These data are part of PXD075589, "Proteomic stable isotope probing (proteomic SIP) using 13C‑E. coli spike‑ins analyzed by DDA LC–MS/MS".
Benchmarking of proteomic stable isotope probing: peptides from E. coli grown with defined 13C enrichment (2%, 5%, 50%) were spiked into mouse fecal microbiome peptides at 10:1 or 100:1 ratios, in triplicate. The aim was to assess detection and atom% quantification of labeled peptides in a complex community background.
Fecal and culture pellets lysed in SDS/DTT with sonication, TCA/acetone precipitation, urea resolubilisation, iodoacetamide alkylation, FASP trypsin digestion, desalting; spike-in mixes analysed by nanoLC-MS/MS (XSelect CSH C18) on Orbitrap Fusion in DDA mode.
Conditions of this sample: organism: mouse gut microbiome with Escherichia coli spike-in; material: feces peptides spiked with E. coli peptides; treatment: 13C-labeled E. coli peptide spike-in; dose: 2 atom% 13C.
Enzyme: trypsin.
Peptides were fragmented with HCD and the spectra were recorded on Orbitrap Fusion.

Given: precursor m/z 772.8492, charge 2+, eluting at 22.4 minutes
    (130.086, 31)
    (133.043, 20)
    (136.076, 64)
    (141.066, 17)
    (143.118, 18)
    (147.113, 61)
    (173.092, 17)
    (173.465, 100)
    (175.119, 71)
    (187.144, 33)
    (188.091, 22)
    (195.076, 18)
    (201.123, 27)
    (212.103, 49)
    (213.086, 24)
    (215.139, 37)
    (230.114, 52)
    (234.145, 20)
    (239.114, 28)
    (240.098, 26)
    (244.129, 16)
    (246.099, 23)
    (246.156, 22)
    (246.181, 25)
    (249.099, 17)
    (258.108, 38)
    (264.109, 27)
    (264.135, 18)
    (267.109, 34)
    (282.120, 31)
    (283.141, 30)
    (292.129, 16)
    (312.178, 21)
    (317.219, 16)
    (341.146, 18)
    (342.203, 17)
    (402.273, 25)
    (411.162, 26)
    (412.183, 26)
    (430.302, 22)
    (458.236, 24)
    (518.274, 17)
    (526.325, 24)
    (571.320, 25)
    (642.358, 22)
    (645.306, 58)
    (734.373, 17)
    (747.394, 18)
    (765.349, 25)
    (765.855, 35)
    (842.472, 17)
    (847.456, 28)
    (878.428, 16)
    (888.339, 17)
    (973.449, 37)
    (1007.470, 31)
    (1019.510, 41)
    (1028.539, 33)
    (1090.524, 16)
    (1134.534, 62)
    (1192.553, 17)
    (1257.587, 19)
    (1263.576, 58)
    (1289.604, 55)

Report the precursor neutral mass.
Applying (m/z − 1.00728) × 2 yields 1543.684 Da.

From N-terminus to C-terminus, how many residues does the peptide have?
It contains 13 residues.

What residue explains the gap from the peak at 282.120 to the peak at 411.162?
Spacing 129.042 -> glutamate (E), residue mass 129.043.

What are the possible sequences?
GSHEN(deam)GDIFFQHR
Match confidence: 99%
Lower-ranked matches: -

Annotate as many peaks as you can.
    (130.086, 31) ?
    (133.043, 20) ?
    (136.076, 64) ?
    (141.066, 17) ?
    (143.118, 18) ?
    (147.113, 61) ?
    (173.092, 17) ?
    (173.465, 100) ?
    (175.119, 71) y1+
    (187.144, 33) ?
    (188.091, 22) ?
    (195.076, 18) ?
    (201.123, 27) ?
    (212.103, 49) ?
    (213.086, 24) ?
    (215.139, 37) ?
    (230.114, 52) ?
    (234.145, 20) ?
    (239.114, 28) ?
    (240.098, 26) ?
    (244.129, 16) ?
    (246.099, 23) ?
    (246.156, 22) ?
    (246.181, 25) ?
    (249.099, 17) ?
    (258.108, 38) ?
    (264.109, 27) b3-H2O+
    (264.135, 18) ?
    (267.109, 34) ?
    (282.120, 31) b3+
    (283.141, 30) ?
    (292.129, 16) ?
    (312.178, 21) y2+
    (317.219, 16) ?
    (341.146, 18) ?
    (342.203, 17) ?
    (402.273, 25) ?
    (411.162, 26) b4+
    (412.183, 26) ?
    (430.302, 22) ?
    (458.236, 24) ?
    (518.274, 17) ?
    (526.325, 24) ?
    (571.320, 25) ?
    (642.358, 22) ?
    (645.306, 58) ?
    (734.373, 17) y5+
    (747.394, 18) ?
    (765.349, 25) ?
    (765.855, 35) ?
    (842.472, 17) ?
    (847.456, 28) y6+
    (878.428, 16) ?
    (888.339, 17) ?
    (973.449, 37) ?
    (1007.470, 31) ?
    (1019.510, 41) y8+
    (1028.539, 33) ?
    (1090.524, 16) ?
    (1134.534, 62) y9+
    (1192.553, 17) ?
    (1257.587, 19) ?
    (1263.576, 58) y10+
    (1289.604, 55) ?

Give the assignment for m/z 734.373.
The peak at m/z 734.373 belongs to y5+, i.e. the last 5 residues (FFQHR), charge 1+.

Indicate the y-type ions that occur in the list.
y1, y2, y5, y6, y8, y9 and y10.